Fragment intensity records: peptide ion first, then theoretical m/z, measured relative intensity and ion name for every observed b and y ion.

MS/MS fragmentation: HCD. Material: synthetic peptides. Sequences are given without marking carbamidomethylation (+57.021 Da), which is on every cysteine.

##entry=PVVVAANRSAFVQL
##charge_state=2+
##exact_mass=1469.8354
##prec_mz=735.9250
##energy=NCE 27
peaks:
> pic 132.10 / 2 = y1
> pic 197.13 / 100 = b2
> pic 260.16 / 51 = y2
> pic 296.20 / 90 = b3
> pic 359.23 / 13 = y3
> pic 395.27 / 31 = b4
> pic 404.25 / 1 = b8++
> pic 447.76 / 2 = b9++
> pic 466.30 / 17 = b5
> pic 483.28 / 15 = b10++
> pic 506.30 / 4 = y4
> pic 537.34 / 7 = b6
> pic 538.80 / 1 = y10++
> pic 556.81 / 40 = b11++
> pic 577.33 / 1 = y5
> pic 588.33 / 1 = y11++
> pic 606.35 / 19 = b12++
> pic 637.86 / 1 = y12++
> pic 651.38 / 1 = b7
> pic 664.37 / 1 = y6
> pic 670.38 / 21 = b13++
> pic 807.48 / 5 = b8
> pic 820.47 / 3 = y7
> pic 894.52 / 4 = b9
> pic 934.51 / 11 = y8
> pic 965.55 / 21 = b10
> pic 1005.55 / 24 = y9
> pic 1076.58 / 38 = y10
> pic 1112.62 / 32 = b11
> pic 1175.65 / 33 = y11
> pic 1211.69 / 55 = b12
> pic 1274.72 / 33 = y12
> pic 1339.75 / 1 = b13
> pic 1373.79 / 3 = y13

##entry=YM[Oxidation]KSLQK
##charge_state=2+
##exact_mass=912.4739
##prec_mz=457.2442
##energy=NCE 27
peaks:
> pic 147.11 / 34 = y1
> pic 275.17 / 7 = y2
> pic 302.19 / 3 = y5++
> pic 311.11 / 22 = b2
> pic 375.71 / 35 = y6++
> pic 384.19 / 2 = b6++
> pic 388.26 / 5 = y3
> pic 439.20 / 2 = b3
> pic 475.29 / 34 = y4
> pic 526.23 / 4 = b4
> pic 603.38 / 100 = y5
> pic 639.32 / 6 = b5
> pic 750.42 / 20 = y6
> pic 767.38 / 12 = b6

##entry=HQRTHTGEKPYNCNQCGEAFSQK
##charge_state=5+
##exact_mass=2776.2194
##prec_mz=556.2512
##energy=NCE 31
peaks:
> pic 147.11 / 13 = y1
> pic 255.14 / 7 = y4++
> pic 266.12 / 2 = b2
> pic 275.17 / 11 = y2
> pic 290.66 / 4 = y5++
> pic 330.67 / 6 = b5++
> pic 359.18 / 6 = b9+++
> pic 362.20 / 57 = y3
> pic 381.19 / 5 = b6++
> pic 445.89 / 4 = b11+++
> pic 463.71 / 15 = y8++
> pic 474.23 / 15 = b8++
> pic 483.90 / 13 = b12+++
> pic 509.27 / 62 = y4
> pic 537.25 / 22 = b13+++
> pic 538.27 / 17 = b9++
> pic 575.26 / 63 = b14+++
> pic 580.31 / 100 = y5
> pic 586.80 / 5 = b10++
> pic 617.95 / 64 = b15+++
> pic 668.33 / 8 = b11++
> pic 671.29 / 7 = b16+++
> pic 690.30 / 7 = b17+++
> pic 709.35 / 29 = y6
> pic 725.35 / 14 = b12++
> pic 733.31 / 11 = b18+++
> pic 766.37 / 79 = y7
> pic 805.37 / 7 = b13++
> pic 862.39 / 10 = b14++
> pic 926.40 / 29 = y8
> pic 926.42 / 29 = b15++

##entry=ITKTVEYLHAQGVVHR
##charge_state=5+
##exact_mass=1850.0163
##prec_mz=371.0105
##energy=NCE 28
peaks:
> pic 156.59 / 8 = y2++
> pic 175.12 / 27 = y1
> pic 206.13 / 14 = y3++
> pic 215.14 / 2 = b2
> pic 255.66 / 2 = y4++
> pic 284.17 / 2 = y5++
> pic 301.84 / 12 = y8+++
> pic 312.18 / 54 = y2
> pic 339.53 / 3 = y9+++
> pic 343.23 / 2 = b3
> pic 348.20 / 2 = y6++
> pic 383.72 / 9 = y7++
> pic 393.88 / 5 = y10+++
> pic 411.25 / 67 = y3
> pic 436.90 / 2 = y11+++
> pic 452.25 / 57 = y8++
> pic 469.92 / 4 = y12+++
> pic 503.60 / 4 = y13+++
> pic 508.79 / 19 = y9++
> pic 510.31 / 5 = y4
> pic 546.30 / 4 = y14+++
> pic 567.34 / 25 = y5
> pic 590.32 / 32 = y10++
> pic 654.84 / 100 = y11++
> pic 671.36 / 2 = b12++
> pic 672.39 / 2 = b6
> pic 695.39 / 18 = y6
> pic 704.38 / 16 = y12++
> pic 754.90 / 2 = y13++
> pic 766.43 / 25 = y7
> pic 835.46 / 3 = b7
> pic 903.49 / 10 = y8
> pic 1016.57 / 2 = y9

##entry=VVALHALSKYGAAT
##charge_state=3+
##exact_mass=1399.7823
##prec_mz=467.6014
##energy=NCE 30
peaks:
> pic 120.07 / 20 = y1
> pic 191.10 / 9 = y2
> pic 199.14 / 31 = b2
> pic 260.67 / 2 = b5++
> pic 270.18 / 4 = b3
> pic 296.18 / 3 = b6++
> pic 319.16 / 1 = y4
> pic 405.72 / 1 = y8++
> pic 441.24 / 4 = y9++
> pic 482.22 / 4 = y5
> pic 509.77 / 100 = y10++
> pic 520.32 / 3 = b5
> pic 566.31 / 13 = y11++
> pic 591.36 / 4 = b6
> pic 601.83 / 70 = y12++
> pic 610.32 / 5 = y6
> pic 651.36 / 54 = y13++
> pic 697.35 / 23 = y7
> pic 704.45 / 1 = b7
> pic 810.44 / 26 = y8
> pic 881.47 / 33 = y9
> pic 1018.53 / 7 = y10

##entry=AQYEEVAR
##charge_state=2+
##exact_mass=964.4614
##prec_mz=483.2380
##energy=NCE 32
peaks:
> pic 175.12 / 7 = y1
> pic 200.10 / 34 = b2
> pic 246.16 / 5 = y2
> pic 302.16 / 1 = y5++
> pic 345.22 / 8 = y3
> pic 363.17 / 2 = b3
> pic 383.69 / 1 = y6++
> pic 447.72 / 1 = y7++
> pic 474.27 / 19 = y4
> pic 492.21 / 1 = b4
> pic 603.31 / 26 = y5
> pic 766.37 / 100 = y6
> pic 894.43 / 1 = y7

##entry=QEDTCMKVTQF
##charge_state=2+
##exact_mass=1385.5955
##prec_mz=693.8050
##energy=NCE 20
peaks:
> pic 166.09 / 59 = y1
> pic 258.11 / 66 = b2
> pic 294.14 / 100 = y2
> pic 373.14 / 20 = b3
> pic 395.19 / 76 = y3
> pic 474.18 / 26 = b4
> pic 494.26 / 19 = y4
> pic 496.71 / 3 = b8++
> pic 507.74 / 9 = y8++
> pic 547.24 / 11 = b9++
> pic 565.25 / 7 = y9++
> pic 611.27 / 99 = b10++
> pic 622.36 / 61 = y5
> pic 629.78 / 8 = y10++
> pic 634.21 / 12 = b5
> pic 753.40 / 47 = y6
> pic 765.25 / 27 = b6
> pic 893.35 / 13 = b7
> pic 913.43 / 44 = y7
> pic 992.42 / 50 = b8
> pic 1014.47 / 28 = y8
> pic 1093.47 / 54 = b9
> pic 1129.50 / 77 = y9
> pic 1221.52 / 6 = b10
> pic 1258.54 / 12 = y10

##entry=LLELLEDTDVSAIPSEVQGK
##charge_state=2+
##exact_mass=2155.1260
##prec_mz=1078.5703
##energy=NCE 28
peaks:
> pic 204.13 / 9 = y2
> pic 227.18 / 11 = b2
> pic 332.19 / 9 = y3
> pic 356.22 / 21 = b3
> pic 431.26 / 10 = y4
> pic 469.30 / 18 = b4
> pic 582.39 / 8 = b5
> pic 711.43 / 6 = b6
> pic 744.39 / 100 = y7
> pic 857.47 / 7 = y8
> pic 928.51 / 12 = y9
> pic 1015.54 / 19 = y10
> pic 1042.53 / 8 = b9
> pic 1114.61 / 7 = y11
> pic 1141.60 / 8 = b10
> pic 1229.64 / 7 = y12

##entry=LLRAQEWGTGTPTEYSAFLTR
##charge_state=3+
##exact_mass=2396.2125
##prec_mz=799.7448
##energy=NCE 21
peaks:
> pic 276.17 / 4 = y2
> pic 383.28 / 3 = b3
> pic 389.25 / 3 = y3
> pic 528.29 / 6 = b9++
> pic 536.32 / 10 = y4
> pic 556.80 / 7 = b10++
> pic 582.37 / 4 = b5
> pic 592.80 / 100 = y10++
> pic 607.32 / 43 = b11++
> pic 643.32 / 7 = y11++
> pic 694.39 / 12 = y6
> pic 706.37 / 5 = b13++
> pic 711.41 / 10 = b6
> pic 722.36 / 3 = y13++
> pic 750.87 / 6 = y14++
> pic 770.89 / 8 = b14++
> pic 843.91 / 6 = y15++
> pic 852.42 / 4 = b15++
> pic 857.45 / 18 = y7
> pic 897.49 / 10 = b7
> pic 908.43 / 3 = y16++
> pic 931.46 / 3 = b17++
> pic 954.52 / 5 = b8
> pic 986.49 / 10 = y8
> pic 1004.99 / 5 = b18++
> pic 1055.56 / 6 = b9
> pic 1087.54 / 9 = y9
> pic 1112.58 / 11 = b10
> pic 1184.59 / 62 = y10
> pic 1213.63 / 41 = b11

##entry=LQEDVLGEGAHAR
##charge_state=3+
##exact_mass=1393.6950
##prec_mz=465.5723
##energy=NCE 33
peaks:
> pic 175.12 / 17 = y1
> pic 192.11 / 4 = y3++
> pic 242.15 / 25 = b2
> pic 246.16 / 10 = y2
> pic 256.14 / 10 = y5++
> pic 320.66 / 3 = y6++
> pic 349.17 / 24 = y7++
> pic 371.19 / 2 = b3
> pic 383.21 / 14 = y3
> pic 405.71 / 32 = y8++
> pic 454.25 / 6 = y4
> pic 455.25 / 6 = y9++
> pic 486.22 / 3 = b4
> pic 511.27 / 44 = y5
> pic 512.76 / 6 = y10++
> pic 577.28 / 8 = y11++
> pic 585.29 / 3 = b5
> pic 640.32 / 18 = y6
> pic 641.31 / 5 = y12++
> pic 697.34 / 100 = y7
> pic 810.42 / 44 = y8
> pic 909.49 / 6 = y9
> pic 1024.52 / 4 = y10

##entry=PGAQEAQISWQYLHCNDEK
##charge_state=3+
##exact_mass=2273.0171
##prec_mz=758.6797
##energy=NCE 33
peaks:
> pic 147.11 / 32 = y1
> pic 155.08 / 61 = b2
> pic 226.12 / 48 = b3
> pic 276.16 / 54 = y2
> pic 354.18 / 55 = b4
> pic 391.18 / 10 = y3
> pic 401.66 / 18 = y6++
> pic 458.20 / 8 = y7++
> pic 483.22 / 45 = b5
> pic 505.23 / 19 = y4
> pic 539.73 / 9 = y8++
> pic 554.26 / 37 = b6
> pic 603.76 / 6 = y9++
> pic 665.26 / 69 = y5
> pic 682.32 / 74 = b7
> pic 696.80 / 10 = y10++
> pic 740.32 / 26 = y11++
> pic 795.40 / 40 = b8
> pic 796.86 / 13 = y12++
> pic 802.31 / 100 = y6
> pic 860.89 / 6 = y13++
> pic 882.43 / 32 = b9
> pic 896.41 / 20 = y14++
> pic 915.40 / 54 = y7
> pic 960.93 / 9 = y15++
> pic 999.94 / 12 = b17++
> pic 1024.96 / 3 = y16++
> pic 1060.48 / 8 = y17++
> pic 1068.51 / 6 = b10
> pic 1078.46 / 61 = y8
> pic 1088.99 / 11 = y18++
> pic 1196.57 / 10 = b11
> pic 1206.52 / 23 = y9
> pic 1392.60 / 16 = y10
> pic 1479.63 / 31 = y11
> pic 1592.72 / 5 = y12

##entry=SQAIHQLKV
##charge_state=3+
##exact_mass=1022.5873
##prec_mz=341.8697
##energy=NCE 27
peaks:
> pic 118.09 / 26 = y1
> pic 216.10 / 50 = b2
> pic 244.17 / 1 = y4++
> pic 246.18 / 36 = y2
> pic 269.14 / 1 = b5++
> pic 287.14 / 11 = b3
> pic 312.70 / 100 = y5++
> pic 359.27 / 13 = y3
> pic 369.24 / 31 = y6++
> pic 400.22 / 1 = b4
> pic 404.76 / 73 = y7++
> pic 468.78 / 3 = y8++
> pic 487.32 / 27 = y4
> pic 537.28 / 2 = b5
> pic 624.38 / 56 = y5
> pic 665.34 / 2 = b6
> pic 737.47 / 4 = y6
> pic 778.42 / 2 = b7
> pic 808.50 / 1 = y7